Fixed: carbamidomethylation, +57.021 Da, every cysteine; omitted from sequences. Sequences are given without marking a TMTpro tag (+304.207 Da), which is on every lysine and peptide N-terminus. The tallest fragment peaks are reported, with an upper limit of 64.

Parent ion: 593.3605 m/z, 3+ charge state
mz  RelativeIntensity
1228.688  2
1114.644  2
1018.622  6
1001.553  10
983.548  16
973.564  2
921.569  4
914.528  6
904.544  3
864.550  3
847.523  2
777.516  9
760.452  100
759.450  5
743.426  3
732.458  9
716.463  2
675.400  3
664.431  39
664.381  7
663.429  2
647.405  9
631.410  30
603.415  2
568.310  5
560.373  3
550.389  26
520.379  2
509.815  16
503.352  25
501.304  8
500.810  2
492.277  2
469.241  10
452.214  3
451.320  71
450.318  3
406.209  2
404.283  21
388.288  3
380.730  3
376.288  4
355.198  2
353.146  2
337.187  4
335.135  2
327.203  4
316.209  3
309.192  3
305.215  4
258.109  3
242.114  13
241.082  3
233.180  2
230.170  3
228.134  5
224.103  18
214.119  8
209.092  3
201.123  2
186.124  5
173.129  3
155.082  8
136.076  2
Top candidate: VVQEPGSLNVK (99%)
Monoisotopic mass: 1777.0595 Da; Bonds covered: 10 of 10; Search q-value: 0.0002
Peak assignments: 155.082 (internal PG), 173.129 (internal SL-CO), 186.124 (internal NV-CO), 201.123 (internal SL), 214.119 (internal NV), 224.103 (internal PGS-H2O), 228.134 (internal VQ), 242.114 (internal PGS), 258.109 (internal QE), 305.215 (intact tag), 327.203 (internal LNV), 355.198 (internal PGSL), 376.288 (a1), 404.283 (b1), 451.320 (y1), 469.241 (internal PGSLN), 500.810 (y7-H2O^2), 501.304 (y7-NH3^2), 503.352 (b2), 509.815 (y7^2), 550.389 (y2), 568.310 (internal PGSLNV), 603.415 (a3), 631.410 (b3), 647.405 (y3-NH3), 664.431 (y3), 732.458 (a4), 743.426 (b4-NH3), 760.452 (b4), 777.516 (y4), 847.523 (y5-NH3), 864.550 (y5), 904.544 (y6-NH3), 914.528 (b6), 921.569 (y6), 973.564 (a7), 983.548 (b7-H2O), 1001.553 (b7), 1018.622 (y7), 1114.644 (b8), 1228.688 (b9)

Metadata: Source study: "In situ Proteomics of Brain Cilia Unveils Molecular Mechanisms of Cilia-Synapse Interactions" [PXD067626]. This sample is of Mus musculus origin. Experimental condition: extract: streptavidin-enriched biotinylated proteins; fraction: fraction 6. The protein sample was treated with trypsin for digestion. Fragmentation mode: HCD.